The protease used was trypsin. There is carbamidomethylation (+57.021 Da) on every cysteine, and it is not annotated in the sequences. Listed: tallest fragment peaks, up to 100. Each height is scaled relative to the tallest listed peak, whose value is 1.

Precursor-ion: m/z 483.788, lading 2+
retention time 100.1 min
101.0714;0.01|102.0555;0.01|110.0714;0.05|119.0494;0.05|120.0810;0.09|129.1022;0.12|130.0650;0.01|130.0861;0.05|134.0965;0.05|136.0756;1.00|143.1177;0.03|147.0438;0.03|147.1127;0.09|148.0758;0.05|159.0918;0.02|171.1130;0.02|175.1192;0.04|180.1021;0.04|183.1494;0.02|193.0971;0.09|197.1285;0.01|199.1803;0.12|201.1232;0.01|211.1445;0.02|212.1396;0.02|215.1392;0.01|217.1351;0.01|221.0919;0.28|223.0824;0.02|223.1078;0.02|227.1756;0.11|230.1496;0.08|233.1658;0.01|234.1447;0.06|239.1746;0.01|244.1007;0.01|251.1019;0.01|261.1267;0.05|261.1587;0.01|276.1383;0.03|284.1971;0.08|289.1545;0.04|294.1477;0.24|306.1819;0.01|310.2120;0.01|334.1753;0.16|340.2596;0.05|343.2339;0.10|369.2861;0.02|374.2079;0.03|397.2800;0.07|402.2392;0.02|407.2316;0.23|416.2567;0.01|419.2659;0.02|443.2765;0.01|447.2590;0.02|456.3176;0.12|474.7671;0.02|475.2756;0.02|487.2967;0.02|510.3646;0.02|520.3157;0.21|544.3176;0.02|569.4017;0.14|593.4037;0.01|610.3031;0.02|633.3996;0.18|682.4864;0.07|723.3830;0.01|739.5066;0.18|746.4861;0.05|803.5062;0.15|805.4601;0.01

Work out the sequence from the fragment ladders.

Given a precursor m/z of 483.788 and a charge of 2+, the neutral mass equals 965.561 Da.

From the C-terminus, the y series, with water plus one proton (19.018) as its origin:
y1 147.1127: +128.0949 = K
y2 294.1477: +147.0350 = M(+15.99)
y3 407.2316: +113.0839 = L/I
y4 520.3157: +113.0841 = L/I
y5 633.3996: +113.0839 = L/I
y6 746.4861: +113.0865 = L/I
y7 803.5062: +57.0201 = G
From the end of the y ladder to the whole peptide (MH+): 163.06 = Y

b ions in order from the N-terminus, measured from a proton (1.007):
b2 221.0919: +220.0846 = maybe G + Y; order not shown
b3 334.1753: +113.0834 = L/I
b4 447.2590: +113.0837 = L/I

Peptide: YGLLILM(ox)K | calculated mass: 965.562 Da. Telling L from I takes more than these masses.

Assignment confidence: very strong, 99%
Annotated peaks: 129.1022 is y1-H2O, 130.0861 is y1-NH3, 136.0756 is imm Y, 143.1177 is internal-GL-CO, 147.1127 is y1, 171.1130 is internal-GL, 193.0971 is a2, 199.1803 is internal-LL-CO, 221.0919 is b2, 227.1756 is internal-LL, 230.1496 is y2-CH4SO, 261.1267 is internal-LM(ox), 276.1383 is y2-H2O, 284.1971 is internal-GLL, 294.1477 is y2, 306.1819 is a3, 334.1753 is b3, 340.2596 is internal-LLI, 343.2339 is y3-CH4SO, 374.2079 is internal-ILM(ox), 397.2800 is internal-GLLI, 407.2316 is y3, 419.2659 is a4, 447.2590 is b4, 456.3176 is y4-CH4SO, 475.2756 is parent-NH3++, 487.2967 is internal-LILM(ox), 520.3157 is y4, 569.4017 is y5-CH4SO, 633.3996 is y5, 682.4864 is y6-CH4SO, 739.5066 is y7-CH4SO, 746.4861 is y6, 803.5062 is y7